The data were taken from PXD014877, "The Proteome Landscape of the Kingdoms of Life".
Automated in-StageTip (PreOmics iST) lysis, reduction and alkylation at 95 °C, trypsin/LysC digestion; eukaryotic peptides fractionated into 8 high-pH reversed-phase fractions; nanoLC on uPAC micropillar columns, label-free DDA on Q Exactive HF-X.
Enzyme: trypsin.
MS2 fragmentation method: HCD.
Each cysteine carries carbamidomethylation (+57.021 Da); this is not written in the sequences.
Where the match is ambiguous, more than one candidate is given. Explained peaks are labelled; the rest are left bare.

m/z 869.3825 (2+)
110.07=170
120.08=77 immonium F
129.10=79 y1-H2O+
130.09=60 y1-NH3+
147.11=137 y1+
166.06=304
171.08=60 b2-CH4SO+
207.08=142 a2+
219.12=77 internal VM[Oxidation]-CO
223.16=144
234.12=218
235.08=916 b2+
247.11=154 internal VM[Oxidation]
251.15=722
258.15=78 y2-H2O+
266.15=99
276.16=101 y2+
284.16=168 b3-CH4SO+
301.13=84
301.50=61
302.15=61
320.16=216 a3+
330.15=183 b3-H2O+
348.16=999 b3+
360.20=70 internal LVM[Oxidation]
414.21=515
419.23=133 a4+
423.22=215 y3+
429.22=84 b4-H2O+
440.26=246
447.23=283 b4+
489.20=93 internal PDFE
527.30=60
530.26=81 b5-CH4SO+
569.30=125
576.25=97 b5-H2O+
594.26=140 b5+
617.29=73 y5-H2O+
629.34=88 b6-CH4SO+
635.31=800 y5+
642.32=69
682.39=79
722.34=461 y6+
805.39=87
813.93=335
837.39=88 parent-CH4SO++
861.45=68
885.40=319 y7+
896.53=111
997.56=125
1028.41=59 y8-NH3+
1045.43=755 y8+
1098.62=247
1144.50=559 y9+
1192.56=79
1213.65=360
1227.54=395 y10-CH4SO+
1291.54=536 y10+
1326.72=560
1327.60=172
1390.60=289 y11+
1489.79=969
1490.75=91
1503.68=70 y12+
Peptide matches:
  M[Oxidation]SLVM[Oxidation]VCYSPDFEK (confident, 99%)
Modifications: oxidation on M1 and oxidation on M5
Bond coverage: 11 of 13
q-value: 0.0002
Species: Gallus gallus
Stretches of unproven order: M1-S2, P10-D11